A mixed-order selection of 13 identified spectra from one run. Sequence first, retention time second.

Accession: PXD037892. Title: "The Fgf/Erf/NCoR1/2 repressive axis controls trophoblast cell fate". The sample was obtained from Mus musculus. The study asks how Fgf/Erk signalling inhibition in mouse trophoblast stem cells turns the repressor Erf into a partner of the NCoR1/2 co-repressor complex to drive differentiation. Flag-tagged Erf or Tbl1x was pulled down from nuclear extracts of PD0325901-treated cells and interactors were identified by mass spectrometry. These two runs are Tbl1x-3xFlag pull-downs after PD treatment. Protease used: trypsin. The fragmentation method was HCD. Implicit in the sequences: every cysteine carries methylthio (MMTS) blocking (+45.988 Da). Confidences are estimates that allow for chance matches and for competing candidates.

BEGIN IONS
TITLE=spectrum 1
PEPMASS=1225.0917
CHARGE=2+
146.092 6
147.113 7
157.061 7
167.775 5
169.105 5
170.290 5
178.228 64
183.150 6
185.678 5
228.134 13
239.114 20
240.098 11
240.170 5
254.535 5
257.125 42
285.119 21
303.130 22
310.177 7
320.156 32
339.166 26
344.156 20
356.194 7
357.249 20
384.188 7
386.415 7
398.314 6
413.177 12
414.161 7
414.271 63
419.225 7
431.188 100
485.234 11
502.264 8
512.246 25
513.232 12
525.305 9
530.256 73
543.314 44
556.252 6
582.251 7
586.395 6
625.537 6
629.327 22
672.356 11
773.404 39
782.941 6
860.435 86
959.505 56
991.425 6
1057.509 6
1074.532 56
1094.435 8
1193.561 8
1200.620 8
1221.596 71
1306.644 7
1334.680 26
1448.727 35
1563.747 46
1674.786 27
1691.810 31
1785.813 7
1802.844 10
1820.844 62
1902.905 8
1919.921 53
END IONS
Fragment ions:
mz,ion
147.113,y1
157.061,b2-18
228.134,internal QV
257.125,internal QQ
285.119,b3-18
303.130,b3
344.156,internal SQQ
356.194,internal QQV
357.249,y3
413.177,b4-18
414.161,b4-17
414.271,y4
431.188,b4
502.264,a5
512.246,b5-18
513.232,b5-17
525.305,y5-18
530.256,b5
543.314,y5
629.327,b6
672.356,y6
773.404,y7
860.435,y8
959.505,y9
1057.509,y10-17
1074.532,y10
1221.596,y11
1334.680,y12
1448.727,y13
1563.747,y14
1674.786,y15-17
1691.810,y15
1802.844,y16-18
1820.844,y16
1902.905,y17-17
1919.921,y17
Putative peptide: SSQQVVEQDNLFDVSTEEGPIK
Est. probability: 0.99
tR = 133.8 min

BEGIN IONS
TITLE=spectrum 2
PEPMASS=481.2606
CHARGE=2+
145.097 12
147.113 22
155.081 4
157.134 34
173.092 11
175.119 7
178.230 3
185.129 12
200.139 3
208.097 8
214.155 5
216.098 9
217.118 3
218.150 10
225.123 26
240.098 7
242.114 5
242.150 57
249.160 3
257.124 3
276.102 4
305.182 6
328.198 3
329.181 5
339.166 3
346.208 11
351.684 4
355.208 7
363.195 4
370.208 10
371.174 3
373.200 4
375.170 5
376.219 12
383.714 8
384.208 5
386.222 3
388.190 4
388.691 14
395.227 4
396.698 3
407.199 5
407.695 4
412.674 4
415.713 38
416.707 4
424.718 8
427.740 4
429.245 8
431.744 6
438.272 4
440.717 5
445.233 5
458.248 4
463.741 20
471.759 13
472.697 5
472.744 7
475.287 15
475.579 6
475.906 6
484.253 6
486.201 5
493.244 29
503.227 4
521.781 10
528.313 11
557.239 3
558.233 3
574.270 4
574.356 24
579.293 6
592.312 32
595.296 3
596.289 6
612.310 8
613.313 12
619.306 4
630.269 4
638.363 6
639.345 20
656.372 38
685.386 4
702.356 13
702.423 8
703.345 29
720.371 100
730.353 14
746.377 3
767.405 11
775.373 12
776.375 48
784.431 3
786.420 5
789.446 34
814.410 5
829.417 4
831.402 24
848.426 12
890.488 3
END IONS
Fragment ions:
mz,ion
147.113,y1
200.139,y2-18
214.155,a2
218.150,y2
225.123,b2-17
242.150,b2
328.198,y3-18
329.181,y3-17
346.208,y3
370.208,b3
375.170,internal QVM(ox)
424.718,y7^2
429.245,y4-64
472.744,prec-17^2
493.244,y4
503.227,internal QQVM(ox)
528.313,y5-64
592.312,y5
656.372,y6-64
703.345,y6-17
720.371,y6
784.431,y7-64
831.402,y7-17
848.426,y7
Putative peptide: LQQVM(ox)QAK
Est. probability: 0.99
Probable second peptide in the scan: ATSQVVAGTK (2+), giving b2 173.092, y3 305.182, y4 376.219, y5 475.287, y6 574.356, y8 789.446, y9 890.488
tR = 20.5 min

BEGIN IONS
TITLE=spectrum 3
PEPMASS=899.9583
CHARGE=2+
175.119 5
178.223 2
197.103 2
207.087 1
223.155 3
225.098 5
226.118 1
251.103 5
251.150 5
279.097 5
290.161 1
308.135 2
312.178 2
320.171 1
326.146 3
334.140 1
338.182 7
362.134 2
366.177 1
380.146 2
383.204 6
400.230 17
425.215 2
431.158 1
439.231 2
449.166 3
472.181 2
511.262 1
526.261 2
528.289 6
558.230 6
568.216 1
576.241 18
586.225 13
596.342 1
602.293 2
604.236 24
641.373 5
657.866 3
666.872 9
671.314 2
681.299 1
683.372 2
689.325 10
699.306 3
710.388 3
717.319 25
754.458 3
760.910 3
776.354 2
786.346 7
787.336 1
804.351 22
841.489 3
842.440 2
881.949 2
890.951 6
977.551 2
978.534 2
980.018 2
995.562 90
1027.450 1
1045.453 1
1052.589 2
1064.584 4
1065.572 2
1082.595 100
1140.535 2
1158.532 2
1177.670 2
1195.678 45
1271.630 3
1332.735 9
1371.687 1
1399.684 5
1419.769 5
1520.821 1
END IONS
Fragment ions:
mz,ion
175.119,y1
197.103,internal SH-28
207.087,internal SH-18
223.155,internal HL-28
225.098,internal SH
226.118,internal QP
251.103,a2
251.150,internal HL
279.097,b2
308.135,internal TSH-18
320.171,internal SHL-18
326.146,internal TSH
338.182,internal SHL
362.134,b3-18
380.146,b3
383.204,y3-17
400.230,y3
425.215,internal SHLS
439.231,internal TSHL
449.166,b4-18
511.262,y4-17
528.289,y4
576.241,a5
586.225,b5-18
596.342,internal PGSIIQ
604.236,b5
641.373,y5
657.866,y12-18^2
666.872,y12^2
689.325,a6
699.306,b6-18
710.388,y13^2
717.319,b6
754.458,y6
760.910,y14^2
776.354,a7
786.346,b7-18
804.351,b7
841.489,y7
842.440,y15^2
890.951,prec-18^2
977.551,y9-18
978.534,y9-17
995.562,y9
1027.450,b10-18
1045.453,b10
1064.584,y10-18
1065.572,y10-17
1082.595,y10
1140.535,b11-18
1158.532,b11
1177.670,y11-18
1195.678,y11
1271.630,b12
1332.735,y12
1371.687,a13
1399.684,b13
1419.769,y13
1520.821,y14
Putative peptide: DYTSHLSPGSIIQPQR
Est. probability: 0.99
tR = 101.6 min

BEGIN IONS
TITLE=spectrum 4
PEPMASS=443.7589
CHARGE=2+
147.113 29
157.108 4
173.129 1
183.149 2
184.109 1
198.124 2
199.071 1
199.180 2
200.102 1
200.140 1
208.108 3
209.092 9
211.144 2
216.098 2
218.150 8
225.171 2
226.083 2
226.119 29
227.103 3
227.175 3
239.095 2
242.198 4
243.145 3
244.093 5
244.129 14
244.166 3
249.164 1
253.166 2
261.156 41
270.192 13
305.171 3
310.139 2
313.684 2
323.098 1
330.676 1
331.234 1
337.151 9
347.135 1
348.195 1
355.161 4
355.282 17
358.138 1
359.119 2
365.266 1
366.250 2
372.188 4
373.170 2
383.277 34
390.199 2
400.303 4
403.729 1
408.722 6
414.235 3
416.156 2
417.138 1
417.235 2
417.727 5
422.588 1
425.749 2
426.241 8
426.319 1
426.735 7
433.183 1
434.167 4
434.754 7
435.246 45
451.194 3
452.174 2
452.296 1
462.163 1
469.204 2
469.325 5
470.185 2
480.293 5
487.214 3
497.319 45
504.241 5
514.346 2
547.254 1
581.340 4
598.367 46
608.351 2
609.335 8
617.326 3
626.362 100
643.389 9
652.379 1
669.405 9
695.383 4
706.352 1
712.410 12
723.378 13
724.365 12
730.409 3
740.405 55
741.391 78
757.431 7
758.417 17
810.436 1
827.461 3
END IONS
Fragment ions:
mz,ion
147.113,y1
199.180,internal LI-28
216.098,internal NE-28
226.083,internal NE-18
227.175,internal LI
242.198,a2
243.145,y2-18
244.093,internal NE
244.129,y2-17
249.164,b4^2
253.166,b2-17
261.156,y2
270.192,b2
305.171,b5-17^2
313.684,b5^2
355.282,a3
358.138,internal NEN
365.266,b3-18
366.250,b3-17
372.188,y3-18
373.170,y3-17
383.277,b3
390.199,y3
434.754,prec-18^2
435.246,prec-17^2
469.325,a4
480.293,b4-17
487.214,y4-17
497.319,b4
504.241,y4
598.367,a5
608.351,b5-18
609.335,b5-17
617.326,y5
626.362,b5
712.410,a6
723.378,b6-17
730.409,y6
740.405,b6
Putative peptide: RLINENK
Est. probability: 0.99
tR = 16.2 min

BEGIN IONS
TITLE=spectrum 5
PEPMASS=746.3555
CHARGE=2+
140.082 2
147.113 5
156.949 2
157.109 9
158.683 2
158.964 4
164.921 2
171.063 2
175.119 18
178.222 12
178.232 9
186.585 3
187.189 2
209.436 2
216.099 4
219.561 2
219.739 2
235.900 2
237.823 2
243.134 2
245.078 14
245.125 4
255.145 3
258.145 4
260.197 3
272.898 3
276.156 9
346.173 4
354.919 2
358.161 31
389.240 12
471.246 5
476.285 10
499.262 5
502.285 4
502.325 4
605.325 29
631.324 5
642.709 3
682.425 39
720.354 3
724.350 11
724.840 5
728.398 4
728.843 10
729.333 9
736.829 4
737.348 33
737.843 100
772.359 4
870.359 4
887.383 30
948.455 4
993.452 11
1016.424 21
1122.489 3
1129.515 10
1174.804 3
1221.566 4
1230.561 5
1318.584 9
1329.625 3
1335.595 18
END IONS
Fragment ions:
mz,ion
157.109,y1-18
175.119,y1
243.134,internal EL
245.078,internal ED
245.125,y2-17
346.173,y3-17
358.161,internal DEL
476.285,y4
499.262,b4
605.325,y5
720.354,y6
737.348,prec-18^2
737.843,prec-17^2
772.359,b7
870.359,b8-17
887.383,b8
993.452,y9
1016.424,b9
1122.489,y10
1129.515,b10
1221.566,y11
1230.561,b11
1318.584,y12-17
1335.595,y12
Putative peptide: RNVESGEDELTSR
Est. probability: 0.99
tR = 42.4 min

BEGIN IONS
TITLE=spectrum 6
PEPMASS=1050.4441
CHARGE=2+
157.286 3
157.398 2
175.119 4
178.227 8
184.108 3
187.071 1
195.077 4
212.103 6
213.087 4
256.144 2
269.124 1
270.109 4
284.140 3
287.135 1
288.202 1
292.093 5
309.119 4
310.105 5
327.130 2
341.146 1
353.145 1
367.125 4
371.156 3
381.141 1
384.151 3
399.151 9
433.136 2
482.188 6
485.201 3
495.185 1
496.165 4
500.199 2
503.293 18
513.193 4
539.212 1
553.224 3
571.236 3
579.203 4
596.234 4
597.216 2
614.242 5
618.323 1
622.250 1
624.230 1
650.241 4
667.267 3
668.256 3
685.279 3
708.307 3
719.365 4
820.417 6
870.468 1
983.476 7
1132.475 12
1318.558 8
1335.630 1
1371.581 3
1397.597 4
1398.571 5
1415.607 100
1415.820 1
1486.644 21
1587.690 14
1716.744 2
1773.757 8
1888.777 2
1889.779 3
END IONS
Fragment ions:
mz,ion
175.119,y1
184.108,a2
187.071,internal GE
195.077,b2-17
212.103,b2
213.087,internal PD
256.144,internal PW-28
270.109,internal PDG
284.140,internal PW
288.202,y2
309.119,b3-18
310.105,b3-17
327.130,b3
367.125,b4-17
384.151,b4
399.151,internal PDGE
433.136,internal PWC
485.201,a5
495.185,b5-18
496.165,b5-17
500.199,internal PDGET
503.293,y4
513.193,b5
571.236,internal PDGETA
596.234,b6-18
597.216,b6-17
614.242,b6
618.323,y5
667.267,b7-18
668.256,b7-17
685.279,b7
708.307,y11^2
719.365,y6
820.417,y7
983.476,y8
1132.475,y9
1318.558,y10
1397.597,y11-18
1398.571,y11-17
1415.607,y11
1486.644,y12
1587.690,y13
1716.744,y14
1773.757,y15
1888.777,y16
1889.779,y16 iso1
Putative peptide: NPDGETAPWCYTTDSQLR
Est. probability: 0.99
tR = 136.8 min

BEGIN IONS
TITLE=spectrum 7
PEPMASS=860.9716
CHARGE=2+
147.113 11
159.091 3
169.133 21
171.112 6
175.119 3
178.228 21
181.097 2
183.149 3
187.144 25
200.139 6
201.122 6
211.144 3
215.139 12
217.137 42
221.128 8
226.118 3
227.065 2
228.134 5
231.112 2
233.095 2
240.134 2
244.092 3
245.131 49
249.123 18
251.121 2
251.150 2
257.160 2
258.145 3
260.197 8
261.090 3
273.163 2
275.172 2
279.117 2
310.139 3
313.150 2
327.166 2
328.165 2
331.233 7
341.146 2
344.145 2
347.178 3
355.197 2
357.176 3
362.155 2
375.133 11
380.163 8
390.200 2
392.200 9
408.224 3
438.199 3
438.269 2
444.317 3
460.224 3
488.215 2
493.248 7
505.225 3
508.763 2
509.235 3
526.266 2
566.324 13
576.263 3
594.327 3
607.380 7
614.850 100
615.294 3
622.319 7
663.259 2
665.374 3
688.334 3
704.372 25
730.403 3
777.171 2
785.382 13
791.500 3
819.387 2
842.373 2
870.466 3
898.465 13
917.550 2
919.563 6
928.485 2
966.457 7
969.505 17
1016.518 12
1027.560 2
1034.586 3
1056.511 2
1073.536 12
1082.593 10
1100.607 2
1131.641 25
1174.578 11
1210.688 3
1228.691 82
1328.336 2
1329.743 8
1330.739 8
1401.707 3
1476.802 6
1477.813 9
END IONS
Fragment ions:
mz,ion
147.113,y1
217.137,a2
221.128,internal FT-28
231.112,internal FT-18
244.092,internal DQ
245.131,b2
249.123,internal FT
251.121,internal MF-28
260.197,y2
279.117,internal MF
310.139,internal PPD
331.233,y3
341.146,internal PDQ
362.155,internal MFT-18
380.163,internal MFT
392.200,b3
438.199,internal PPDQ
444.317,y4
493.248,b4
509.235,internal PPDQA
566.324,y10^2
607.380,y5
614.850,y11^2
622.319,internal PPDQAL
665.374,y12^2
791.500,y7
919.563,y8
1034.586,y9
1131.641,y10
1210.688,y11-18
1228.691,y11
1329.743,y12
1330.739,y12 iso1
1476.802,y13
1477.813,y13 iso1
Putative peptide: IMFTPPDQALYLALK
Est. probability: 0.99
Probable second peptide in the scan: MENILSGNPLLNLTGPSQPQANFK (3+), giving b2 261.090, b3 375.133, y3 408.224, b4 488.215, b6 688.334, y6 704.372, y9 1016.518, y10 1073.536, y11 1174.578, y13 1401.707
tR = 170.3 min

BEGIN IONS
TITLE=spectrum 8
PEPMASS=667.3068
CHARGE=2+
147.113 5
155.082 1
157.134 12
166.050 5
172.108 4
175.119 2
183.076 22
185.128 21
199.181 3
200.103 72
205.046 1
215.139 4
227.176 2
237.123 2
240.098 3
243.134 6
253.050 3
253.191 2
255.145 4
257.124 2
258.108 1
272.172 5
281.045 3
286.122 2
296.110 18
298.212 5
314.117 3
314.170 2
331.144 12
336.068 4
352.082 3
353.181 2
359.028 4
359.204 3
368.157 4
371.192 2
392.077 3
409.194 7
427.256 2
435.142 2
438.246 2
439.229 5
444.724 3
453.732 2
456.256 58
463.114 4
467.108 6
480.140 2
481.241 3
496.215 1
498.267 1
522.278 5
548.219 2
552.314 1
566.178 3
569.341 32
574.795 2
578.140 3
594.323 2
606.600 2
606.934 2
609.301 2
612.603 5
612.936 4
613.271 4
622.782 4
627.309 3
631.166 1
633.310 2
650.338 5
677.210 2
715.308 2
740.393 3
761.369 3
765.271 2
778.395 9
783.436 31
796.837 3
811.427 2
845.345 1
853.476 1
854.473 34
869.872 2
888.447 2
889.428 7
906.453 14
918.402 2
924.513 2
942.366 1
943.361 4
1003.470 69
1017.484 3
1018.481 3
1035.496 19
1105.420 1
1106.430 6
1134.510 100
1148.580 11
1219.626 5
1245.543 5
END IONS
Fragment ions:
mz,ion
172.108,a2
175.119,y1
183.076,b2-17
200.103,b2
253.050,internal MC-28
255.145,y2-17
272.172,y2
281.045,internal MC
314.117,b3-17
331.144,b3
336.068,internal CAD
352.082,internal MCA
359.204,y3
438.246,y4-18
439.229,y4-17
456.256,y4
463.114,b4-17
467.108,internal MCAD
480.140,b4
552.314,y5-17
569.341,y5
622.782,y11-18^2
765.271,b7
783.436,y7
854.473,y8
1003.470,y9
1134.510,y10
1245.543,y11-17
Putative peptide: AQMCADVLPSPR
Est. probability: 0.99
Probable second peptide in the scan: LALEQQQLICK (2+), giving y1 147.113, b2 185.128, y2 296.110, b3 298.212, y3 409.194, b4 427.256, y4 522.278, y5 650.338, y6 778.395, b7 811.427, y7 906.453, b8 924.513, y8 1035.496, y9 1148.580
tR = 117.5 min

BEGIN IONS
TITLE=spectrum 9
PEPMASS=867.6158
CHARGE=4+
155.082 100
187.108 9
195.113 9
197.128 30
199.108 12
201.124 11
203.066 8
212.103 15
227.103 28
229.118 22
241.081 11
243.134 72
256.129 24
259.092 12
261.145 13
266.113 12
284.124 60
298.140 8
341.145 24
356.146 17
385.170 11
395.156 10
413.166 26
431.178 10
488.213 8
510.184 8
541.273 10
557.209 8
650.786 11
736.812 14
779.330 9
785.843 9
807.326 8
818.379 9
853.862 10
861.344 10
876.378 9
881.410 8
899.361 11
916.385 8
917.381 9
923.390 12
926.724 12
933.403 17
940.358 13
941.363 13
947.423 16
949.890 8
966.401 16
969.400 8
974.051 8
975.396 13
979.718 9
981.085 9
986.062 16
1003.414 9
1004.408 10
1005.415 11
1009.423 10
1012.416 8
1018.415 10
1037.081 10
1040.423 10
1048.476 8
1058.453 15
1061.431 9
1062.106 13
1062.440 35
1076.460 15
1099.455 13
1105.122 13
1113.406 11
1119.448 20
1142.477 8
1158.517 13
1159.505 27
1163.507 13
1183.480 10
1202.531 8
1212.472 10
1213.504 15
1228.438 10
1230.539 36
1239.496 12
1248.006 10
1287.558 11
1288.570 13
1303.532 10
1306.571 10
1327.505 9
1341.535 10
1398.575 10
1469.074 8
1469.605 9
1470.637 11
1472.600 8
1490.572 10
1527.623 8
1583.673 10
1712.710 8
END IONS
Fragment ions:
mz,ion
155.082,b2
199.108,internal PE-28
201.124,internal VE-28
203.066,internal SD
212.103,internal PN
227.103,internal PE
229.118,internal VE
241.081,internal EE-18
243.134,y2-18
256.129,a3
259.092,internal EE
261.145,y2
266.113,b3-18
284.124,b3
298.140,internal PEA
341.145,internal PNE
356.146,internal PEE
385.170,a4
395.156,b4-18
413.166,b4
431.178,internal ESDV
488.213,internal PNEF
510.184,b5-17
650.786,y11^2
736.812,y13^2
785.843,b14^2
807.326,b21^3
916.385,b8-17
917.381,b8-17 iso1
926.724,y24^3
933.403,b8
969.400,b25^3
981.085,y25^3
1018.415,b18-17^2
1048.476,y9
1062.106,y27^3
1062.440,y27^3 iso1
1105.122,y28^3
1119.448,y19^2
1142.477,b10-17
1159.505,b10
1163.507,y10
1213.504,b11-17
1230.539,b11
1398.575,y12-17
1472.600,y13
1583.673,y27-18^2
Putative peptide: GPEENYSRPEAPNEFYDGDHDNDKESDVEI
Est. probability: 0.99
tR = 105.4 min

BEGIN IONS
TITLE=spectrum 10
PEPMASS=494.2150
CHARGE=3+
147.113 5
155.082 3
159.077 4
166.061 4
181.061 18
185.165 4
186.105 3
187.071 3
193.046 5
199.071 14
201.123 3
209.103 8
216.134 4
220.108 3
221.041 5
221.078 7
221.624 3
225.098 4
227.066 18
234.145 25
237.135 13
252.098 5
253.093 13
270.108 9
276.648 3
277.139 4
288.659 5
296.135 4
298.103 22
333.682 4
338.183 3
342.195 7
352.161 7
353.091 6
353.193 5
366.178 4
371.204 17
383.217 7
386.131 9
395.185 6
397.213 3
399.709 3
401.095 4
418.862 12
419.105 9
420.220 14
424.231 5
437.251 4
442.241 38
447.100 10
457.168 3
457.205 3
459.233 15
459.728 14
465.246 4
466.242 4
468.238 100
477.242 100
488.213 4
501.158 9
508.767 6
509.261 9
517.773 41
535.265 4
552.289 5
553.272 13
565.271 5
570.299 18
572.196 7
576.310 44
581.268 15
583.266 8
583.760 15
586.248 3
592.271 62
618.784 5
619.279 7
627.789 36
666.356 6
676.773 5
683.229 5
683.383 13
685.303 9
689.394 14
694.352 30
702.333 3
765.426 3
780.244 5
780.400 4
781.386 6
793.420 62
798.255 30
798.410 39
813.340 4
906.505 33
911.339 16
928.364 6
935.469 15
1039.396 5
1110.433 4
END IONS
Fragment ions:
mz,ion
147.113,y1
159.077,internal DA-28
186.105,y3^2
187.071,internal DA
193.046,internal AC-28
199.071,a2
209.103,internal AH
216.134,y2-18
221.041,internal AC
221.624,y4^2
225.098,internal HS
227.066,b2
234.145,y2
237.135,internal VH
253.093,internal HD
270.108,a3
276.648,y5-18^2
277.139,y5-17^2
296.135,internal AHS
298.103,b3
333.682,y6-17^2
342.195,y6^2
352.161,internal VHD
353.193,y3-18
366.178,internal HDL
371.204,y3
386.131,internal CVH
395.185,y10^3
399.709,y7^2
418.862,y11^3
419.105,a4
424.231,y4-18
442.241,y4
447.100,b4
457.168,internal ACVH
457.205,y12^3
459.233,y8-18^2
459.728,y8-17^2
465.246,internal VHDL
468.238,y8^2
488.213,prec-18^3
501.158,internal CVHD
508.767,y9-18^2
509.261,y9-17^2
517.773,y9^2
552.289,y5-18
553.272,y5-17
570.299,y5
583.266,y10-18^2
583.760,y10-17^2
592.271,y10^2
618.784,y11-18^2
619.279,y11-17^2
627.789,y11^2
666.356,y6-17
683.229,b6
683.383,y6
685.303,y12^2
780.244,b7-18
780.400,y7-18
781.386,y7-17
798.255,b7
798.410,y7
911.339,b8
935.469,y8
1039.396,b9
1110.433,b10
Putative peptide: (pyro)-QDACVHDLQAHSK
Est. probability: 0.99
Probable second peptide in the scan: SQIHDIVLVGGSTR (3+), giving y4 420.220, b4 466.242, y5 477.242, y6 576.310, b5 581.268, y7 689.394, b6 694.352, b7 793.420, b8 906.505
tR = 81.4 min

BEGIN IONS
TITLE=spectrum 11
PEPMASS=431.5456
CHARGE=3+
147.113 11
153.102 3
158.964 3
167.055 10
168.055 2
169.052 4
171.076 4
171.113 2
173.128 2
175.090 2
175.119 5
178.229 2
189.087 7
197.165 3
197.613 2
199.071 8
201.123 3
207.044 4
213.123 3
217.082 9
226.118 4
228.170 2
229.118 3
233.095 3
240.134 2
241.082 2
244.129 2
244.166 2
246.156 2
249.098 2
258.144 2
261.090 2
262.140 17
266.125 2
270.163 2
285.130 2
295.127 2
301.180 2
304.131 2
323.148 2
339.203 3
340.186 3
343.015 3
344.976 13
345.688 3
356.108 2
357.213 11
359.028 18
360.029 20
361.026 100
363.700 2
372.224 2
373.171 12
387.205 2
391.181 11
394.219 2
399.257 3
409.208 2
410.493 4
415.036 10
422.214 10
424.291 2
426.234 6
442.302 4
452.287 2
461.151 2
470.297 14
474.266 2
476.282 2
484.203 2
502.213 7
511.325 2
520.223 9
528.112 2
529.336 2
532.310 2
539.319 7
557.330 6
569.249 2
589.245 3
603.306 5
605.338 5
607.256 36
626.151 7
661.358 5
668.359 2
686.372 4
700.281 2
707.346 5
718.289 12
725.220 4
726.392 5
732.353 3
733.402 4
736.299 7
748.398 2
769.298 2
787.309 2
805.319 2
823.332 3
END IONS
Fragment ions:
mz,ion
147.113,y1
228.170,b2
244.129,y2-18
262.140,y2
270.163,b5-18^2
295.127,y5-18^2
304.131,y5^2
339.203,b3-18
340.186,b3-17
357.213,b3
373.171,y3-18
387.205,b7^2
391.181,y3
442.302,a4
452.287,b4-18
461.151,internal SEED
470.297,b4
502.213,y4-18
520.223,y4
529.336,a5
539.319,b5-18
557.330,b5
589.245,y5-18
607.256,y5
668.359,b6-18
686.372,b6
718.289,y6-18
736.299,y6
805.319,y7-18
823.332,y7
Putative peptide: KVELSESEEDK
Est. probability: 0.99
tR = 29.8 min

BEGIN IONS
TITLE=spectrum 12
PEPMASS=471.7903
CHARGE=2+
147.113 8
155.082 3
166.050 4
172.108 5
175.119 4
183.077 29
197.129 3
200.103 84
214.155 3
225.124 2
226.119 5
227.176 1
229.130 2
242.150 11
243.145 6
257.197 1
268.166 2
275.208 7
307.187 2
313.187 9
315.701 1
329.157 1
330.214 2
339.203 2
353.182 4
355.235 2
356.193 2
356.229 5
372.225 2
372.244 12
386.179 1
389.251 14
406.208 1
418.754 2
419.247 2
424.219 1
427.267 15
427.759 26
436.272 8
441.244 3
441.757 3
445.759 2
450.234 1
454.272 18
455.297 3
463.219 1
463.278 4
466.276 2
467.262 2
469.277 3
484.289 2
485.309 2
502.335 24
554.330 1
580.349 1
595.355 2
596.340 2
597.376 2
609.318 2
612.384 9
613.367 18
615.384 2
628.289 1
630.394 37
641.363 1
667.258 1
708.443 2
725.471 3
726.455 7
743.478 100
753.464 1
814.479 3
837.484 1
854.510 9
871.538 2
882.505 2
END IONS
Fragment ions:
mz,ion
147.113,y1
172.108,a2
183.077,b2-17
200.103,b2
214.155,internal QI-28
242.150,internal QI
243.145,internal NK
257.197,y2-18
275.208,y2
307.187,y5-17^2
313.187,b3
315.701,y5^2
355.235,internal IQL
356.193,internal QLN
356.229,internal LNK
372.225,y3-17
372.244,y6^2
389.251,y3
424.219,b4-17
427.759,y7-17^2
436.272,y7^2
441.244,b4
463.278,prec-17^2
469.277,internal IQLN
484.289,internal QLNK
485.309,y4-17
502.335,y4
554.330,b5
613.367,y5-17
630.394,y5
726.455,y6-17
743.478,y6
854.510,y7-17
871.538,y7
Putative peptide: AQIQLNKK
Est. probability: 0.99
tR = 21.1 min

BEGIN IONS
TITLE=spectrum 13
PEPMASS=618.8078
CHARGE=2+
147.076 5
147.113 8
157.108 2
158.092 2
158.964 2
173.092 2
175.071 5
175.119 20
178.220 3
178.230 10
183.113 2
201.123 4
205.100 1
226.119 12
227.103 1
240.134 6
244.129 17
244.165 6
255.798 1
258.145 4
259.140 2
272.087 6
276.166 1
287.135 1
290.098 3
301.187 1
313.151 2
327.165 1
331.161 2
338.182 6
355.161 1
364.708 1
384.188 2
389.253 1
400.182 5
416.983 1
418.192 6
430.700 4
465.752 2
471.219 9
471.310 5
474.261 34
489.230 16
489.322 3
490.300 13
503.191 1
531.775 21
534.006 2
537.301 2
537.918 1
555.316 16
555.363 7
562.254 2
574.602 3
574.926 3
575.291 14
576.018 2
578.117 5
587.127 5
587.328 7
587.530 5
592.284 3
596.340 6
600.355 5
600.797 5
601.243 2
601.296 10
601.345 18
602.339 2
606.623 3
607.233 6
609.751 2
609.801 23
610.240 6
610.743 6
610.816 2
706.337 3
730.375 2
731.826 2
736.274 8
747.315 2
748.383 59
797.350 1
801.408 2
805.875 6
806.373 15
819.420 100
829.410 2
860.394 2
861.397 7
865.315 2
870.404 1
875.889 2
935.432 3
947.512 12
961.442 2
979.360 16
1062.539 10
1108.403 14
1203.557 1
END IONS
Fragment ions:
mz,ion
147.076,a2
157.108,y1-18
158.092,y1-17
175.071,b2
175.119,y1
244.129,internal DK
259.140,y2-17
272.087,b3-18
276.166,y2
290.098,b3
313.151,internal SDK-18
331.161,internal SDK
389.253,y3
400.182,b4-18
418.192,b4
465.752,y8-17^2
471.219,b5-18
474.261,y8^2
489.230,b5
490.300,y4
531.775,y9^2
575.291,y10^2
601.243,b6-17
609.801,prec-18^2
730.375,y6-18
747.315,b7
748.383,y6
801.408,y7-18
819.420,y7
947.512,y8
961.442,b9
1062.539,y9
Putative peptide: SSDKAEETLTR
Est. probability: 0.99
tR = 27.4 min